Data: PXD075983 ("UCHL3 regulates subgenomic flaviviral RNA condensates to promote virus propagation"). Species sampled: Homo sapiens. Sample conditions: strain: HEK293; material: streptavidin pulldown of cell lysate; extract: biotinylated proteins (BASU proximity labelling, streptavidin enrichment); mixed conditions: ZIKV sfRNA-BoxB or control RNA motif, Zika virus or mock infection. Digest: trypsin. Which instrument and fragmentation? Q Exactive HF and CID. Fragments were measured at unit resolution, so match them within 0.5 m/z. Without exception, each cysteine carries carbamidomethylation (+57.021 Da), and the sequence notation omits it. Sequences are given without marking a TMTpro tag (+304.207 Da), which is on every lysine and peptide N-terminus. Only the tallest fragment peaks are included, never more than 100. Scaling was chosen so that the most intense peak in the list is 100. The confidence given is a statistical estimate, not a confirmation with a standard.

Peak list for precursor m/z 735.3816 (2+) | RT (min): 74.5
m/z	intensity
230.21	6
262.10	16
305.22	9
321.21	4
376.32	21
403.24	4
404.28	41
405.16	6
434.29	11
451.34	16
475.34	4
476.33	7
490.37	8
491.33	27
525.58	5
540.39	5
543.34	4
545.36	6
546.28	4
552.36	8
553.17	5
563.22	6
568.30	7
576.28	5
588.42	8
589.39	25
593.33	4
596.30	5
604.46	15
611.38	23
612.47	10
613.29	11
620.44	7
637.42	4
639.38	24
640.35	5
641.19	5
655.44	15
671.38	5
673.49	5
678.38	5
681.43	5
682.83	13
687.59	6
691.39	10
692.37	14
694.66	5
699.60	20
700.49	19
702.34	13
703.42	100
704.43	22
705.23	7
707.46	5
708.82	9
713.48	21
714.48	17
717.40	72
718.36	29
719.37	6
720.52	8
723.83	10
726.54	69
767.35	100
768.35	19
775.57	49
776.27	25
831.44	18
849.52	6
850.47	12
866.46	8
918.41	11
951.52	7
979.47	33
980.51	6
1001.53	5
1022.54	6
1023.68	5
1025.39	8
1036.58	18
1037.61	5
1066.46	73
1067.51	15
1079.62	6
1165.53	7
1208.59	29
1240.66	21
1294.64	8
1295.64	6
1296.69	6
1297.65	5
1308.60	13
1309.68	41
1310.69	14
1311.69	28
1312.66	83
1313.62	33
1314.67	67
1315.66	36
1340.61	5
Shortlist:
1. VSPDFTQESR: very high, 99%
Modifications: only the fixed ones
Formula: C57[13C]7H101N15[15N]2O22
Calculated mass: 1468.7483 Da
Matched intensity: 37%
Bonds covered: 9 of 9
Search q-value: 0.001
Species: Homo sapiens
Peaks accounted for: 262.10 (y2); 376.32 (a1); 404.28 (b1); 405.16 (b1 M+1); 490.37 (y8++); 491.33 (b2); 588.42 (b3); 620.44 (y5); 703.42 (b4); 704.43 (b4 M+1); 726.54 (parent-H2O++); 767.35 (y6); 768.35 (y6 M+1); 850.47 (b5); 951.52 (b6); 979.47 (y8); 980.51 (y8 M+1); 1066.46 (y9); 1067.51 (y9 M+1); 1079.62 (b7); 1208.59 (b8); 1295.64 (b9); 1296.69 (b9 M+1)